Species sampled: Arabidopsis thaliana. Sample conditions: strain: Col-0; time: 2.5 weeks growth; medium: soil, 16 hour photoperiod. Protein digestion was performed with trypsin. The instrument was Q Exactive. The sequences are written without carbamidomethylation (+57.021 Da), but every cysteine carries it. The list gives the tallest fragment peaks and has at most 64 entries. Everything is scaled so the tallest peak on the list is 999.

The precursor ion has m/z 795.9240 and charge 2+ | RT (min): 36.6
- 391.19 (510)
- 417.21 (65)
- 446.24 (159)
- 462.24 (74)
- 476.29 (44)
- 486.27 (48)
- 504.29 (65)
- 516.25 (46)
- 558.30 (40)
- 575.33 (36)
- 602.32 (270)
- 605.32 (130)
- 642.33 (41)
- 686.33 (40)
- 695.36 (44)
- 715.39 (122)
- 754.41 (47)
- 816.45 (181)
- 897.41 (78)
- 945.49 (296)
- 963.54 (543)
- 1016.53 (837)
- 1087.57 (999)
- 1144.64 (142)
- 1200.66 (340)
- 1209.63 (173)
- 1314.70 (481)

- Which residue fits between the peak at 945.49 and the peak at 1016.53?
  Here the gap is 71.04, a match for alanine (A) with its residue mass of 71.04.

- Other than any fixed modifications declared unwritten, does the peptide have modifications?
  Negative.

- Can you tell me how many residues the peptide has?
  Its length is 15 residues.

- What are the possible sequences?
  IYNLAAETLGVDPSK
Chance of being right: 0.99
Alternative assignments: nothing close

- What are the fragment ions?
  1087.57 [y11], 1016.53 [y10], 391.19 [b3], 1314.70 [y13], 1200.66 [y12], 945.49 [y9], 602.32 [y6], 816.45 [y8], 715.39 [y7], 462.24 [int(YNLA)], 504.29 [b4], 486.27 [b4-18], 558.30 [b5-17], 575.33 [b5]

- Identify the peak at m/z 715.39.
  You are looking at y7 at m/z 715.39, which corresponds to the last 7 residues (LGVDPSK), charge 1+.

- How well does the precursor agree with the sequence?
  Against the calculated m/z of 795.9223, the error is +2.1 ppm.

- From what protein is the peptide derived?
  CBBY-like protein (CBBY, Q94K71), residues 238 to 252 (not unique: other genes encoding it, 4).

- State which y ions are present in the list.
  y6, y7, y8, y9, y10, y11, y12 and y13.